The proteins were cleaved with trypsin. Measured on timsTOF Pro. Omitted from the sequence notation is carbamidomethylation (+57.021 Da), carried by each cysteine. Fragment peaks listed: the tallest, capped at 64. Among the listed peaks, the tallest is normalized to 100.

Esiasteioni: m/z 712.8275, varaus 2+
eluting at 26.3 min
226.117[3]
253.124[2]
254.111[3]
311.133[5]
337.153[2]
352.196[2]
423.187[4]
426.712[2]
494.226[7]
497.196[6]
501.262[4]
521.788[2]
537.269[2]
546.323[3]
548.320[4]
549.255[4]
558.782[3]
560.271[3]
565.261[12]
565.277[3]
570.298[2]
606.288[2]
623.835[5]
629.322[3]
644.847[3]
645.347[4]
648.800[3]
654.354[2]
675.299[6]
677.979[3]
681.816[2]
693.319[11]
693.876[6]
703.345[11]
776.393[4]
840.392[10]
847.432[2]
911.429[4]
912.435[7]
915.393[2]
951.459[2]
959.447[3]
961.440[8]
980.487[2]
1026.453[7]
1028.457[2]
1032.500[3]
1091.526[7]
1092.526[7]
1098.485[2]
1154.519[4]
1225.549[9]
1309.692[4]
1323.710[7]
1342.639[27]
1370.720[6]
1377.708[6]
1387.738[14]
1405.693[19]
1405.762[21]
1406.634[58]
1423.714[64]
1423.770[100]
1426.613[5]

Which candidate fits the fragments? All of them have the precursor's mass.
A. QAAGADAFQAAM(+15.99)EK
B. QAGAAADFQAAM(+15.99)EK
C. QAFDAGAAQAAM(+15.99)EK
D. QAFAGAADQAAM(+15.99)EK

Pick A, QAAGADAFQAAM(+15.99)EK. A count of matched b and y ions gives 11 for A, 9 for B, 6 for C and 6 for D.

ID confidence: firm
Peak assignments: {"y5": 565.261, "y6": 693.319, "y7": 840.392, "y12": 1225.549, "y4": 494.226, "y9": 1026.453, "b6-NH3": 497.196, "b4-NH3": 311.133, "y8": 911.429, "y10 2+": 549.255, "y11": 1154.519, "y3": 423.187, "y5-CH4SO": 501.262, "y7-CH4SO": 776.393, "b3-NH3": 254.111, "y6-CH4SO": 629.322, "y13 2+": 648.800, "y8-CH4SO": 847.432}